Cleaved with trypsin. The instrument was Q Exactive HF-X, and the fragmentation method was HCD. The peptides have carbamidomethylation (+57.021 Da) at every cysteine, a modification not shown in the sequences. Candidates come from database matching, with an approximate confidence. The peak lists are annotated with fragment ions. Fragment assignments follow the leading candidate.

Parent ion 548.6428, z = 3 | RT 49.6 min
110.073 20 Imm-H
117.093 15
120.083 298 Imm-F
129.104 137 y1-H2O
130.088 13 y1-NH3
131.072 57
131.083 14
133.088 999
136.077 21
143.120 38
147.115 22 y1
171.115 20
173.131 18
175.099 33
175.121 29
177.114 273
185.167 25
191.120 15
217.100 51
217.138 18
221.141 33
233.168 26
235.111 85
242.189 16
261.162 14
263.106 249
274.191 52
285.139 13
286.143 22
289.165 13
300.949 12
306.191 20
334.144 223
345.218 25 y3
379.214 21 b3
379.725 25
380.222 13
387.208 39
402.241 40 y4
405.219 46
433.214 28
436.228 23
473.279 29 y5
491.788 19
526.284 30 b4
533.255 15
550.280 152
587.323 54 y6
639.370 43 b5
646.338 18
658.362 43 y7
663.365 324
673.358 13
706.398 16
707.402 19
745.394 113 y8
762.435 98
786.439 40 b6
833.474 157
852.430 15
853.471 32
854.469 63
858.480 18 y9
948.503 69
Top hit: LQHFIFLSANAGPTK (firm)
Chemical formula: C77H118N20O20
Calculated monoisotopic mass: 1642.8831 Da
Mass error: +14.2 ppm
Protein: NmrA family NAD(P)-binding protein (RAK27_01565, A0AAW9JLS0)
Residues: 115-129
Observed mass: 1642.907 Da
Residues the ladder does not order: L1-H3, P13-T14